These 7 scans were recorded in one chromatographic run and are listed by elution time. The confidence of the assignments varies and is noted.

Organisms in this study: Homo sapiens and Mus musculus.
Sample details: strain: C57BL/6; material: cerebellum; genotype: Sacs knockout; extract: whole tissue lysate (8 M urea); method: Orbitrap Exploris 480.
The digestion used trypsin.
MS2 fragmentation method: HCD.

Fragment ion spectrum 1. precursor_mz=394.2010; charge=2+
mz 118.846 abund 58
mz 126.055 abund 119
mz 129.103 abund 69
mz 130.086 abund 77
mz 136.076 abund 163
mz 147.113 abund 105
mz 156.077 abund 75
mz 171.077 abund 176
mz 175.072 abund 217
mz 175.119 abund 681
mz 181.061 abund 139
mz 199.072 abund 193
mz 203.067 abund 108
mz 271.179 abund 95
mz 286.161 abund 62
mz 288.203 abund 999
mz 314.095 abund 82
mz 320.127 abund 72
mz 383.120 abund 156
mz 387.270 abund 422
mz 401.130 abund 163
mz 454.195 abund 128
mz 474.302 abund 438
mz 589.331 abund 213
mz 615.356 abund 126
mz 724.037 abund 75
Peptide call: (pyro)-ESDSVLR, leaning
Precursor neutral mass: 786.387 Da
Assigned peaks: 171.077 a_2; 175.072 internal-SD-28; 175.119 y_1; 181.061 b_2-18; 199.072 b_2; 203.067 internal-SD; 271.179 y_2-17; 286.161 y_5-18^2; 288.203 y_2; 314.095 b_3; 383.120 b_4-18; 387.270 y_3; 401.130 b_4; 474.302 y_4; 589.331 y_5

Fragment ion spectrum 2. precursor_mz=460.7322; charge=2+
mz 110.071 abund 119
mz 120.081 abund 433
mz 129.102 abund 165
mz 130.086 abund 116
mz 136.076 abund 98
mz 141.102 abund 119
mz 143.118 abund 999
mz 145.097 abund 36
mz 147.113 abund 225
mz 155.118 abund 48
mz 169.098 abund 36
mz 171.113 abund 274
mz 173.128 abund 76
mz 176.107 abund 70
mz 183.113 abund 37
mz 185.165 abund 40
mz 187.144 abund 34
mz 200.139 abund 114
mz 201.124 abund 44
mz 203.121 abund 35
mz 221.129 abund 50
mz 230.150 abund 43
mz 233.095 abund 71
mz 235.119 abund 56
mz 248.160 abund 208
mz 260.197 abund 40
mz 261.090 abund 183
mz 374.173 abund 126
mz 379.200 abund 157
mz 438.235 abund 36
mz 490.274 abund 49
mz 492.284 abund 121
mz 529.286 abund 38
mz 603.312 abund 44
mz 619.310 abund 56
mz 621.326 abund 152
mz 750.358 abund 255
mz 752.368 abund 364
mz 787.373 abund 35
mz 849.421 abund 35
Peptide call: AVMEIM(ox)T(-h2o)K, leaning; else AVME(-h2o)IM(ox)TK, doubtful
Precursor neutral mass: 919.450 Da
Assigned peaks (best match): 129.102 y_1-18; 130.086 y_1-17; 143.118 a_2; 147.113 y_1; 171.113 b_2; 230.150 y_2; 374.173 internal-MEI; 490.274 y_4; 619.310 y_5; 750.358 y_6; 849.421 y_7

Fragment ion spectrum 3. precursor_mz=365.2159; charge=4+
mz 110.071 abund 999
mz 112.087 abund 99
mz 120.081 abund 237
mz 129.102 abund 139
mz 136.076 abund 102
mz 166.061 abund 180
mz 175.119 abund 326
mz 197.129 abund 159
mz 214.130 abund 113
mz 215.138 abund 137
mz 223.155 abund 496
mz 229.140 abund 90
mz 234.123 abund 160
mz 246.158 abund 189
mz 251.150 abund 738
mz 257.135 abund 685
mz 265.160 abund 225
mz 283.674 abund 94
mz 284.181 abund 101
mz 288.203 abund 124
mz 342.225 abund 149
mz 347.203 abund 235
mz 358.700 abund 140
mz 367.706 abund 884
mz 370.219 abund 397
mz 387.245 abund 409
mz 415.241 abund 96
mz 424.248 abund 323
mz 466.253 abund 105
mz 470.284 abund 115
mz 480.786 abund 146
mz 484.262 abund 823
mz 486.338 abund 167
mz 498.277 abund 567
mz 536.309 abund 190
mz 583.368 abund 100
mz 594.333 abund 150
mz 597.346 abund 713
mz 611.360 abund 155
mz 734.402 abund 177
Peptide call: (carb)-GRLQILHIHTAR, leaning
Precursor neutral mass: 1456.834 Da
Assigned peaks: 110.071 immonium H; 112.087 immonium R-17; 175.119 y_1; 223.155 internal-LH-28; 229.140 a_2; 234.123 y_4-17^2; 246.158 y_2; 251.150 internal-LH; 257.135 b_2; 342.225 a_3; 347.203 y_3; 358.700 y_6-18^2; 367.706 y_6^2; 370.219 b_3; 415.241 y_7-18^2; 424.248 y_7^2; 466.253 y_4-18; 470.284 a_4; 480.786 y_8^2; 484.262 y_4; 498.277 b_4; 536.309 y_9-17^2; 583.368 a_5; 594.333 b_5-17; 597.346 y_5; 611.360 b_5; 734.402 y_6

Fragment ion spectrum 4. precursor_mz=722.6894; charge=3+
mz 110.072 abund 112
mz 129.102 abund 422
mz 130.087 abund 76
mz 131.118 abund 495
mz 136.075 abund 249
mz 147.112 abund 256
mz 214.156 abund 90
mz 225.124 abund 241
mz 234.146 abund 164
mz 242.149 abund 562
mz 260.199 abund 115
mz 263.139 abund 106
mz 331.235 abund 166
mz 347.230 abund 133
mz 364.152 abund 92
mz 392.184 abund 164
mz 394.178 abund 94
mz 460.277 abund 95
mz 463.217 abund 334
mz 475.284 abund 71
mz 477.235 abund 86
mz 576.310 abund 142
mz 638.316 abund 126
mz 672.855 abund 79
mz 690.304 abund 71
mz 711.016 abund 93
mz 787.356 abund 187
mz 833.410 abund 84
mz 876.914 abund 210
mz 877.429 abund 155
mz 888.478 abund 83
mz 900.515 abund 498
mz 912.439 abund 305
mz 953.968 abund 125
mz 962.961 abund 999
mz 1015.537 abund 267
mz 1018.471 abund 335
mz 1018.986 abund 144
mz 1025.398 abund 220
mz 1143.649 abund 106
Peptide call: LQTASDES(fo)YKDPTNIQLSK, leaning; else LQTAS(fo)DESYKDPTNIQLSK, doubtful
Precursor neutral mass: 2165.046 Da
Assigned peaks (best match): 129.102 y_1-18; 130.087 y_1-17; 136.075 immonium Y; 147.112 y_1; 214.156 a_2; 225.124 b_2-17; 234.146 y_2; 242.149 b_2; 347.230 y_3; 475.284 y_4; 833.410 y_14^2; 876.914 y_15^2; 900.515 y_8; 912.439 y_16^2; 953.968 y_17-18^2; 962.961 y_17^2; 1015.537 y_9; 1018.471 y_18-17^2; 1143.649 y_10

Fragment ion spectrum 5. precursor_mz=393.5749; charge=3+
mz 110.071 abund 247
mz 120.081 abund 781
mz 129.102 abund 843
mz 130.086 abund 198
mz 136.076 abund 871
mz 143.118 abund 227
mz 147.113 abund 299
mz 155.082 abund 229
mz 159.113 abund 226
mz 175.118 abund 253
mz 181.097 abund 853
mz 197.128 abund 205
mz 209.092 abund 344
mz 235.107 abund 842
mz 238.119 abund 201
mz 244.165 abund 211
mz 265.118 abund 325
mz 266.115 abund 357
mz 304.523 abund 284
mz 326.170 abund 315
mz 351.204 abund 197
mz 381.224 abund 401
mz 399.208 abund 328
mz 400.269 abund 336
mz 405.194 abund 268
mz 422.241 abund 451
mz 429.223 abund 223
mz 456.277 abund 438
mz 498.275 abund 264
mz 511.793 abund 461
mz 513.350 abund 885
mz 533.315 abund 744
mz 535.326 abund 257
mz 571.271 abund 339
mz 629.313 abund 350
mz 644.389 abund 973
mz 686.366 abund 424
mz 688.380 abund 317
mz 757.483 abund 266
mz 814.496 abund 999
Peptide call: LAT(-h2o)PGLMIRPK, fairly confident
Chemical formula: C54H95N15O12S; Precursor neutral mass: 1177.703 Da
Assigned peaks: 129.102 y_1-18; 130.086 y_1-17; 147.113 y_1; 238.119 internal-T(-h2o)PG; 244.165 y_2; 304.523 y_8^3; 351.204 internal-T(-h2o)PGL; 399.208 internal-PGLM; 400.269 y_3; 422.241 b_5; 456.277 y_8^2; 513.350 y_4; 533.315 y_10^2; 535.326 b_6; 644.389 y_5; 757.483 y_6; 814.496 y_7

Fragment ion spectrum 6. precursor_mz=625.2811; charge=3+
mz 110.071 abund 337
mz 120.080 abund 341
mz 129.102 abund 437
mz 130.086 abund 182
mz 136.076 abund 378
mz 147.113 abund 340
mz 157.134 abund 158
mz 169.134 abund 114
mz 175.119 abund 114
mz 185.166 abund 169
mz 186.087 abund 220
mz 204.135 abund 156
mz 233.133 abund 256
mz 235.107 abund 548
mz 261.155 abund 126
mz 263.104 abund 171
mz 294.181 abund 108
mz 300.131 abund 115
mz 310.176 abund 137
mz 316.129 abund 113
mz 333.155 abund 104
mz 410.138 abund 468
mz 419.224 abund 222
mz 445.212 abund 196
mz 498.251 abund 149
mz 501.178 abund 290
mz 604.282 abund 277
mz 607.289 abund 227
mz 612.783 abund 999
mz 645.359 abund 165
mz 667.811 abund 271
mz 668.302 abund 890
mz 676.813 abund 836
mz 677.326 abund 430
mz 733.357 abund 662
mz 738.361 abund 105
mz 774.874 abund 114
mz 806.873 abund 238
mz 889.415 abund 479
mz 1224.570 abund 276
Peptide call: NANLAPC(cam)GADPDASWGTR selected as M+1, fairly confident
Chemical formula: C77H117N25O28S; Precursor neutral mass: 1872.821 Da (M+1 peak)
Assigned peaks: 175.119 y_1; 186.087 b_2; 300.131 b_3; 445.212 y_8^2; 889.415 y_8

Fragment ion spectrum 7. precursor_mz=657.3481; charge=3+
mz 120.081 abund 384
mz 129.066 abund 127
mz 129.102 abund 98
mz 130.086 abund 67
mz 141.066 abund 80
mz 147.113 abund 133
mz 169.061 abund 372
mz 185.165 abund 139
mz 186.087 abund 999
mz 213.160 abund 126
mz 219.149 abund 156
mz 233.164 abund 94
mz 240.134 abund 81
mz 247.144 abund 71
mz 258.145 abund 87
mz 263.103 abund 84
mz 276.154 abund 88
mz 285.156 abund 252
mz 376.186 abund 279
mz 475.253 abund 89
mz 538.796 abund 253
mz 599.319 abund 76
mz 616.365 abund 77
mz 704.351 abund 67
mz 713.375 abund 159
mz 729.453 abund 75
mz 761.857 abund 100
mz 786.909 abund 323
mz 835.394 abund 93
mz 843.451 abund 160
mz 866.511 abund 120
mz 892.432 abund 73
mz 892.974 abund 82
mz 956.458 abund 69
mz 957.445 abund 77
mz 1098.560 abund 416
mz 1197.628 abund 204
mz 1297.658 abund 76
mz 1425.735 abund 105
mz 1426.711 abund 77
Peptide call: GQVLFDLVCEHLNLLEK, confident
Chemical formula: C89H144N22O26S; Precursor neutral mass: 1969.022 Da
Assigned peaks: 120.081 immonium F; 129.102 y_1-18; 130.086 y_1-17; 147.113 y_1; 169.061 b_2-17; 185.165 internal-VL-28; 186.087 b_2; 213.160 internal-VL; 258.145 y_2-18; 263.103 internal-FD; 276.154 y_2; 285.156 b_3; 376.186 internal-LFD; 475.253 internal-VLFD; 599.319 y_10^2; 616.365 y_5; 713.375 y_12^2; 729.453 y_6; 786.909 y_13^2; 843.451 y_14^2; 866.511 y_7; 1098.560 y_9; 1197.628 y_10; 1425.735 y_12